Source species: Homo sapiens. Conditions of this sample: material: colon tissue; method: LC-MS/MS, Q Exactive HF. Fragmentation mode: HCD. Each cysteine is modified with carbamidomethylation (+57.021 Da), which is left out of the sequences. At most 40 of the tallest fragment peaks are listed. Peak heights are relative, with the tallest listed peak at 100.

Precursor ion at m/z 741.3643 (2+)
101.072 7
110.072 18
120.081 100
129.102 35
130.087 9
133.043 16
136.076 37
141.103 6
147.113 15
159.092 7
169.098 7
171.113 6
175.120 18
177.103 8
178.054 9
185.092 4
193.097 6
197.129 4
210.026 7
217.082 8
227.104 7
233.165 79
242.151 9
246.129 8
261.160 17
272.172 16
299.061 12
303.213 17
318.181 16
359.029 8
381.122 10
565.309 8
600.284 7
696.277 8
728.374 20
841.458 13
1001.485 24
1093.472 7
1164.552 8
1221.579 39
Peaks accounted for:
  147.113 y1 +K
  303.213 y2 +R
  565.309 y4 +FD
  728.374 y5 +Y
  841.458 y6 +I
  1001.485 y7 +C
  1164.552 y8 +Y
  1221.579 y9 +G
  261.160 b2 +FI
  318.181 b3 +G
  129.102 y1-H2O
  130.087 y1-NH3
  233.165 a2
  171.113 internal-IG
  381.122 internal-GYC
  120.081 imm. F
  133.043 imm. C(cam)
  136.076 imm. Y
Candidates: {"FIGYCIYFDRK": "99%"}
Mods: only the fixed ones; Formula: C71H100N16O17S; Precursor mass error: -2.2 ppm; Protein match: Mitochondrial import receptor subunit TOM20 homolog (TOMM20, Q15388); Residues: 17-27; Residues the ladder does not order: F1-I2, F8-D9